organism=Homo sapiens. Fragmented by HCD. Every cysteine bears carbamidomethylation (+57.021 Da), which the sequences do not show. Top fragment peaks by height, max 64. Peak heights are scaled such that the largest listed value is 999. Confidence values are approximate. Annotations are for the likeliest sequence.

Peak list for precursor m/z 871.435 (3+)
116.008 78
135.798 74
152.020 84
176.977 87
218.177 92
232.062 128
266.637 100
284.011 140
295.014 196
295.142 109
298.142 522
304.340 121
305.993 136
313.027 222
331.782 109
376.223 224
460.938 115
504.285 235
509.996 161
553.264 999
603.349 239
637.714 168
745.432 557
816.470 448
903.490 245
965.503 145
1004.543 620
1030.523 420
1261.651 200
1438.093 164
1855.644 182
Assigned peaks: b6 = 553.264; y11 = 1004.543; y8 = 745.432; b3 = 298.142; y9 = 816.470; y21^2 = 1030.523; y10 = 903.490; y6 = 603.349; y5 = 504.285; y4 = 376.223; y13 = 1261.651
Potential peptides:
  PAEPASPPETTTTAQETSAAAVQGTAK: 0.90
Chemical formula: C109H178N30O44
Calculated mass: 2611.2613 Da
Backbone bonds with an ion: 10 of 26
Protein match: Extracellular glycoprotein lacritin (LACRT, Q9GZZ8)
Residues: 47-73
Organism: Homo sapiens